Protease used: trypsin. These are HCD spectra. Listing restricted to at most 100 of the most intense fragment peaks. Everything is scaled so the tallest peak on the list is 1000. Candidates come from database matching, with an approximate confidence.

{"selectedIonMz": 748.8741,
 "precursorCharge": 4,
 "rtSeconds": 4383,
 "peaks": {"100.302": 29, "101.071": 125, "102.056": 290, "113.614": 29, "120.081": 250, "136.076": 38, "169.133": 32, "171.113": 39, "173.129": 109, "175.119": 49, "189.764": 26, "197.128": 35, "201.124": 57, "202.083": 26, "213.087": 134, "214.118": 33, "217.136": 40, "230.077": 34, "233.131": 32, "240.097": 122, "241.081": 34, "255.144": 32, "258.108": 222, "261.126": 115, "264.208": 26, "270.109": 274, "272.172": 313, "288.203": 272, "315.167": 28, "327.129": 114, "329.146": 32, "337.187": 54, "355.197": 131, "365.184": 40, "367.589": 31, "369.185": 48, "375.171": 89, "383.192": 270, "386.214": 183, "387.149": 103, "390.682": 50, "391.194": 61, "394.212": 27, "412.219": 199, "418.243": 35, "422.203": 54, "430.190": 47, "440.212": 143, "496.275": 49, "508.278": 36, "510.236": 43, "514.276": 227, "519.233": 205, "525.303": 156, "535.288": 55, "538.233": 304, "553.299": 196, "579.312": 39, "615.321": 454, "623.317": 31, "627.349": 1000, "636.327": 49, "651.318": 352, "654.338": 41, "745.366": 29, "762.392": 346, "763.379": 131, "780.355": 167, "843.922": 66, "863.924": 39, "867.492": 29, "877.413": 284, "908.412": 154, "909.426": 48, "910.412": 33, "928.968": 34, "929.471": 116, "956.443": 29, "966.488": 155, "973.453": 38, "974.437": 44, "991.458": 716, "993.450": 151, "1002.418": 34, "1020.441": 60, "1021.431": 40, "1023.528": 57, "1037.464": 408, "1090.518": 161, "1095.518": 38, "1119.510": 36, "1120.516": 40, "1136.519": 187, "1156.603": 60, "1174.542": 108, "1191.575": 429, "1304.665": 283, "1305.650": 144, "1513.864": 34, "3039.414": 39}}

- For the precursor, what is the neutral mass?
  The m/z less the proton mass (1.00728), all multiplied by 4, is 2991.467 Da.

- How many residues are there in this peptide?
  The peptide has 26 residues.

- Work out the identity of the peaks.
  175.119 is y1, 272.172 is y2, 386.214 is y3, 514.276 is y4, 615.321 is y5, 762.392 is y6, 877.413 is y7, 991.458 is y8, 1090.518 is y9, 1191.575 is y10, 1304.665 is y11, 843.922 is y15^2, 928.968 is y17^2, 261.126 is b2, 375.171 is b3, 538.233 is b4, 651.318 is b5, 780.355 is b6, 908.412 is b7, 1037.464 is b8, 1136.519 is b9, 255.144 is y2-NH3, 369.185 is y3-NH3, 745.366 is y6-NH3, 973.453 is y8-H2O, 974.437 is y8-NH3, 1174.542 is y10-NH3, 863.924 is y16-NH3^2, 197.128 is b2-CH4SO, 1020.441 is b8-NH3, 1119.510 is b9-NH3, 233.131 is a2, 510.236 is a4, 623.317 is a5, 171.113 is int. IG, 173.129 is int. TV-CO, 201.124 is int. TV, 202.083 is int. ND-CO, 213.087 is int. PD, 214.118 is int. VN, 230.077 is int. ND, 240.097 is int. EQ-H2O, 258.108 is int. EQ, 270.109 is int. GPD, 315.167 is int. TVN, 327.129 is int. GPDG, 329.146 is int. VND, 383.192 is int. IGPD, 387.149 is int. EQE, 391.194 is int. LNY, 430.190 is int. TVND, 496.275 is int. PDGLI, 101.071 is imm Q, 102.056 is imm E, 120.081 is imm F, 136.076 is imm Y, 1120.516 is b9-NH3+i

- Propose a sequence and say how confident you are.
  M[+15.9949]LNYIEQEVIGPDGLITVNDFTQNPR - near certain

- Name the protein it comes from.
  Ropporin-1B (ROPN1B, Q9BZX4), residues 183 to 208.

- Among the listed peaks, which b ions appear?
  b2, b3, b4, b5, b6, b7, b8 and b9.

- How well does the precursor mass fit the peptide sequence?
  The m/z should be 748.8735 in theory, so the error is +0.8 ppm.